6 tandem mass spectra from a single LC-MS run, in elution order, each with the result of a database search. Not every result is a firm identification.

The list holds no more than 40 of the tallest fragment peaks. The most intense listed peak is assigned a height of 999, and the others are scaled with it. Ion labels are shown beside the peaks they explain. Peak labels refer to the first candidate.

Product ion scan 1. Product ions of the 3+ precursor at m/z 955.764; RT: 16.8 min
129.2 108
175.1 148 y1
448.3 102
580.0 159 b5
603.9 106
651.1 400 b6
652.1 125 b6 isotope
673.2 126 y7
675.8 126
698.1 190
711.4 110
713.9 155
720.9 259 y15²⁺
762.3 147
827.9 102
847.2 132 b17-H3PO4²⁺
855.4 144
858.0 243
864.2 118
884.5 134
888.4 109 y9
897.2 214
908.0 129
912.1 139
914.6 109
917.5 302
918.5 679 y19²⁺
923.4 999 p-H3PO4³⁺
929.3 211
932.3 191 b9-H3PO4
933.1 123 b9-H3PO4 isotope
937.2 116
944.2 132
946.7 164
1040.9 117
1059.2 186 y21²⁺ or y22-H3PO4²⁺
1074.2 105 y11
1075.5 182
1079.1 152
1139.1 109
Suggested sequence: GQQHEAPDS[+79.9663]PKIGPPGDGETNPGGSISR 0.85
Molecular formula: C115H182N37O47P; Theoretical neutral mass: 2864.2726 Da; Explained intensity: 49%; Protein: Mediator of RNA polymerase II transcription subunit 12 (kto, Q9VW47); Protein positions: 798-825

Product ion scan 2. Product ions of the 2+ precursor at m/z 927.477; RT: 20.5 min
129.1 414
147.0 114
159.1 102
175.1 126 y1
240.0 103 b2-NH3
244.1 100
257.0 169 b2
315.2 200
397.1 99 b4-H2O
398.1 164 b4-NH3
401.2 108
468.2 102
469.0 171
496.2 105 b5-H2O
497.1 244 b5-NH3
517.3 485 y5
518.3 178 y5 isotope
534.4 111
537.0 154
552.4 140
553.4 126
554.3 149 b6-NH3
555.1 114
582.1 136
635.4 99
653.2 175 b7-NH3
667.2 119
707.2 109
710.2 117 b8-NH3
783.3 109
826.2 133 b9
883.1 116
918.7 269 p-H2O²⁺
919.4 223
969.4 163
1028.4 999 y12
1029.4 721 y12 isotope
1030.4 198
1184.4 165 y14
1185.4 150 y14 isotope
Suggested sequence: QQTGVGVGVPGGAGGN[+0.9840]TAGLR 0.65

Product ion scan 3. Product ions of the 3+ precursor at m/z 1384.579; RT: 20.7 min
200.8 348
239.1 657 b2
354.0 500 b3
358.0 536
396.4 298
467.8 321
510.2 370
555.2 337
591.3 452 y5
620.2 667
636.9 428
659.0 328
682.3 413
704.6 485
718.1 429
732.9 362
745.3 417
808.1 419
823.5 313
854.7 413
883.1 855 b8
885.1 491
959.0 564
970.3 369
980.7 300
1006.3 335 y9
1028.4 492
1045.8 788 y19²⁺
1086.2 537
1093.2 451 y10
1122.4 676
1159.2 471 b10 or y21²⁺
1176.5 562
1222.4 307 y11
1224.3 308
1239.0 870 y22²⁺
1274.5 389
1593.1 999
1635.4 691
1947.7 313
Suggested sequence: THDDDALDFEAEEGEC[+57.0215]PEQAKEPSPMESTANETNQTK isolated at M+1 0.90
Molecular formula: C168H256N46O73S2; Theoretical neutral mass: 4149.7175 Da; Explained intensity: 30%; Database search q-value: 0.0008

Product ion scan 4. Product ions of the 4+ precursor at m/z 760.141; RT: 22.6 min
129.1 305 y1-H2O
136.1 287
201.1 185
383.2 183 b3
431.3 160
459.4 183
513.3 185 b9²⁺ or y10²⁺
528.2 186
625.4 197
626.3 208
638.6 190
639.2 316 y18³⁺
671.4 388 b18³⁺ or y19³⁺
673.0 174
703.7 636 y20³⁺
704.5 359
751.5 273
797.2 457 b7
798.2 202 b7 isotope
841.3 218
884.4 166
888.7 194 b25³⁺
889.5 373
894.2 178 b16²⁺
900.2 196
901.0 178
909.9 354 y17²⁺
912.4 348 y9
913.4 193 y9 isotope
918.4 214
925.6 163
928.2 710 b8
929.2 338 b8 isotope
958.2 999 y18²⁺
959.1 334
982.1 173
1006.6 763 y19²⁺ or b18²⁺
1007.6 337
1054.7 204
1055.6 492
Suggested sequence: MNHPDAMMPPPPVHPHPQIPAGVLTQVK isolated at M+1 0.90
Molecular formula: C136H214N38O35S3; Theoretical neutral mass: 3035.5296 Da; Explained intensity: 55%; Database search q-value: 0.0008; Protein: CROL ALPHA (crol, O61360); Protein positions: 723-750

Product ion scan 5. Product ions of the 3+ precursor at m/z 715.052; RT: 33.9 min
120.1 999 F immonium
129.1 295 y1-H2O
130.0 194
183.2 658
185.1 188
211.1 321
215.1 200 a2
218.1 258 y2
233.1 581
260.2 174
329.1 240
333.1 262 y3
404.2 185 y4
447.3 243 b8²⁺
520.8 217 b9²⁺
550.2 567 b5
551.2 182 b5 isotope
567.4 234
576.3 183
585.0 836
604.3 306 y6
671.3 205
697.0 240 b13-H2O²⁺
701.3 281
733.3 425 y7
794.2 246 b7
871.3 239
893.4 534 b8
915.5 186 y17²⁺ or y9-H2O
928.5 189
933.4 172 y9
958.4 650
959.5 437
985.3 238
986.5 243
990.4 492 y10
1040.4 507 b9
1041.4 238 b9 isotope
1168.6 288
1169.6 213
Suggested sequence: ELAHVPFVFIGTVESIAN[+0.9840]AK 0.98
Molecular formula: C100H155N23O29; Theoretical neutral mass: 2142.1361 Da; Explained intensity: 51%; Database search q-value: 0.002; Protein: Fragile X messenger ribonucleoprotein 1 homolog (Fmr1, Q9NFU0); Protein positions: 337-356

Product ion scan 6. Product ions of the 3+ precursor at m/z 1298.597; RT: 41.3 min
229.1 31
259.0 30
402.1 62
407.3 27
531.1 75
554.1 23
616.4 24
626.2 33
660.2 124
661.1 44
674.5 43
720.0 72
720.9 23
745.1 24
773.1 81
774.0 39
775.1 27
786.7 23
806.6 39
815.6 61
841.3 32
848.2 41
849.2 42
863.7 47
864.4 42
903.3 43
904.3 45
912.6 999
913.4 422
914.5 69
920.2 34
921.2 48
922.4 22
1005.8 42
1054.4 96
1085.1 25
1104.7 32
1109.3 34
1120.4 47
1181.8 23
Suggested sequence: not identified

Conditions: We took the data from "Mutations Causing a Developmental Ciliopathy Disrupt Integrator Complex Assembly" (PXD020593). The study's record names Drosophila melanogaster and Homo sapiens. Digestion: trypsin. Instrument = Orbitrap Fusion. Fragment tolerance: 0.5 m/z.